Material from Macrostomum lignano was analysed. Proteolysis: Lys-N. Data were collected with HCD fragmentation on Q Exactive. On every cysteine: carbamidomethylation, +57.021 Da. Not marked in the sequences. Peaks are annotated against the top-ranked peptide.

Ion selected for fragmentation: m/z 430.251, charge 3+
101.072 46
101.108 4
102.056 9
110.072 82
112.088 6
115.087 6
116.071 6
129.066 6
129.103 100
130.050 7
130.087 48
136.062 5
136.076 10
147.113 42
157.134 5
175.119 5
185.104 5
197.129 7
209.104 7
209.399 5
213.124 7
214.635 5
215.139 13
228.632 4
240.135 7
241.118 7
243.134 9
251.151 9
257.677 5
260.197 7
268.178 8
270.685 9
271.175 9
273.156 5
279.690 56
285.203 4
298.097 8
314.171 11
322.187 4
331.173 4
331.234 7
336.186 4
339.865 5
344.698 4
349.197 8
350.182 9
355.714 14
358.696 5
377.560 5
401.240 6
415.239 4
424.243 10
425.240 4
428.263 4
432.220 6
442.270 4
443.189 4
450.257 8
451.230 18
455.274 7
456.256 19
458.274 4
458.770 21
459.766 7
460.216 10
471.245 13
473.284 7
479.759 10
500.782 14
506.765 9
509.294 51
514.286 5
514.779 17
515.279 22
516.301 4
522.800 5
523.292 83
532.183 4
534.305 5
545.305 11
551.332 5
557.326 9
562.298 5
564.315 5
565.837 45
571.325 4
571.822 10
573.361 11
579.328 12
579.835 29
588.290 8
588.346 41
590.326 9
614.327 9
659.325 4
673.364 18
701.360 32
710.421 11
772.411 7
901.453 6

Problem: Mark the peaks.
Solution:
101.108,a1
102.056,E immonium
110.072,H immonium
129.103,y1-18
130.087,y1-17
147.113,y1
213.124,b4-17^2+
240.135,b2-18
241.118,b2-17
260.197,y2
314.171,internal EIA
322.187,internal IAH
331.234,y3
350.182,b6-17^2+
355.714,y6^2+
358.696,b6^2+
415.239,b7^2+
424.243,y7^2+
425.240,b4-17
442.270,b4
451.230,internal EIAH
459.766,y8^2+
471.245,b8-17^2+
479.759,b8^2+
506.765,b9-17^2+
515.279,b9^2+
516.301,y9^2+
551.332,a5
562.298,b5-17
571.822,b10^2+
573.361,y5
579.328,b5
710.421,y6

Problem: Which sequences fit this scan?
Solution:
* KEIAHHLEAIK (confidence 0.99)

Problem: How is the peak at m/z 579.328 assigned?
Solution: The m/z 579.328 peak is b5, meaning the first 5 residues (KEIAH), charge 1+.

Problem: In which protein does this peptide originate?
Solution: ATP synthase F1 subunit epsilon (BOX15_Mlig026008g2, A0A267H432), residues 114 to 124; it is shared, with other genes numbering 1.